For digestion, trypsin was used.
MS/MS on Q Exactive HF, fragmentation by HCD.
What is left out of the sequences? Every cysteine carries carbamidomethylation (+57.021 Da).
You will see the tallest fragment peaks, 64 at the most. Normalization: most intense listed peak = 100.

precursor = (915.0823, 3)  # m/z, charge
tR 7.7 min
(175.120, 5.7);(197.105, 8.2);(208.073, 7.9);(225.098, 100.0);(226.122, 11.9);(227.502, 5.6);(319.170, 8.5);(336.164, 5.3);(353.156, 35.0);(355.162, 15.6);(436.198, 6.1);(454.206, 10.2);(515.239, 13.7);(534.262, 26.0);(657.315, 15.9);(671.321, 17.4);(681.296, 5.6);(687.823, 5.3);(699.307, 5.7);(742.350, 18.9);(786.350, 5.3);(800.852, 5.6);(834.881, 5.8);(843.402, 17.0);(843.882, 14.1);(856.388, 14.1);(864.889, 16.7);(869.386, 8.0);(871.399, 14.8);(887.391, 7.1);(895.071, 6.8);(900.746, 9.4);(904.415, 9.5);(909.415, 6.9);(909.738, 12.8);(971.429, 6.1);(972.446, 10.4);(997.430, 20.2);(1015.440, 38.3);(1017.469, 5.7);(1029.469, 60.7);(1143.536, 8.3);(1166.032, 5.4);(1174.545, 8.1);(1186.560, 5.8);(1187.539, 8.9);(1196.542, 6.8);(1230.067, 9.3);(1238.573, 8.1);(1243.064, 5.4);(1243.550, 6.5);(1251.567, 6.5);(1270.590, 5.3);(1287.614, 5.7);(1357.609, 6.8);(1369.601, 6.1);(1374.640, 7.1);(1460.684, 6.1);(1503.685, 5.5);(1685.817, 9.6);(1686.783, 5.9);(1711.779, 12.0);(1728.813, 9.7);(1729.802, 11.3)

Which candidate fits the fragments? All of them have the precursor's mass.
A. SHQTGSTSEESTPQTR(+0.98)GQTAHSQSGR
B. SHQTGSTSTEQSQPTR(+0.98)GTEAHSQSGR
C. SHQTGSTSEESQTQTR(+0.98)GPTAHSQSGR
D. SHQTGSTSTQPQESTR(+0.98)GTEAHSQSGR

D: SHQTGSTSTQPQESTR(+0.98)GTEAHSQSGR. Count the b and y ions that match: 12 for A, 19 for B, 12 for C and 26 for D.

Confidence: probable, 90%
Labelled peaks: 175.120 -> y1, 197.105 -> a2, 225.098 -> b2, 319.170 -> y3, 336.164 -> y6++, 353.156 -> b3, 355.162 -> internal PQE, 436.198 -> y8++, 454.206 -> b4, 515.239 -> y10++, 534.262 -> y5, 671.321 -> y6, 681.296 -> b7-H2O, 687.823 -> y13++, 699.307 -> b7, 742.350 -> y7, 786.350 -> b8, 856.388 -> y16-NH3++, 864.889 -> y16++, 869.386 -> b9-H2O, 871.399 -> y8, 887.391 -> b9, 909.415 -> p-NH3+++, 972.446 -> y9, 997.430 -> b10-H2O, 1015.440 -> b10, 1029.469 -> y10, 1186.560 -> y11, 1187.539 -> y23-NH3++, 1251.567 -> y24-NH3++, 1270.590 -> y12-NH3, 1287.614 -> y12, 1357.609 -> y13-NH3, 1369.601 -> b13, 1374.640 -> y13, 1503.685 -> y14, 1711.779 -> y16-NH3, 1728.813 -> y16